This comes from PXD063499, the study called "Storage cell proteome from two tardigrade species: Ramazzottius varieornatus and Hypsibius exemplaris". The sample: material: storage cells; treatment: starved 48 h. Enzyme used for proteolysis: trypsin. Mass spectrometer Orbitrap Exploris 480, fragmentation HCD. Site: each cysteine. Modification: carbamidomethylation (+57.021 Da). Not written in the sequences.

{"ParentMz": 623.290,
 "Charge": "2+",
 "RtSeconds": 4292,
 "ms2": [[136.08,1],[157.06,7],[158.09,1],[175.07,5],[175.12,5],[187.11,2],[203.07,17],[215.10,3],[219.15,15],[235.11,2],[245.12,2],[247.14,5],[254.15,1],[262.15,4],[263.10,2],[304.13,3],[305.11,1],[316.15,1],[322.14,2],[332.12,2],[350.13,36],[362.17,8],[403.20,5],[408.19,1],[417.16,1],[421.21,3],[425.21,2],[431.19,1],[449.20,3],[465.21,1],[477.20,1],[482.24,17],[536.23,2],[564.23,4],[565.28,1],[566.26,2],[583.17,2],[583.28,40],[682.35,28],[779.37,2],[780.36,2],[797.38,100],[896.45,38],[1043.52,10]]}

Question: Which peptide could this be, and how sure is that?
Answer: SDFVDVTGYSR
Confidence: 99%

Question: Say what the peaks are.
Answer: 136.08 (imm(Y)) | 158.09 (y1-NH3) | 175.07 (a2) | 175.12 (y1) | 187.11 (int(VD-CO)) | 203.07 (b2) | 215.10 (int(VD)) | 219.15 (int(FV-CO)) | 235.11 (int(DF-CO)) | 245.12 (y2-NH3) | 247.14 (int(FV)) | 262.15 (y2) | 263.10 (int(DF)) | 316.15 (int(DVT)) | 322.14 (a3) | 332.12 (b3-H2O) | 350.13 (b3) | 362.17 (int(DFV)) | 408.19 (y3-NH3) | 421.21 (a4) | 425.21 (y3) | 431.19 (b4-H2O) | 449.20 (b4) | 465.21 (y4-NH3) | 477.20 (int(DFVD)) | 482.24 (y4) | 536.23 (a5) | 564.23 (b5) | 565.28 (y5-H2O) | 566.26 (y5-NH3) | 583.28 (y5) | 682.35 (y6) | 779.37 (y7-H2O) | 780.36 (y7-NH3) | 797.38 (y7) | 896.45 (y8) | 1043.52 (y9)

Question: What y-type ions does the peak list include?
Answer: y1, y2, y3, y4, y5, y6, y7, y8 and y9.

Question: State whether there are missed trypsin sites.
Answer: The peptide contains none.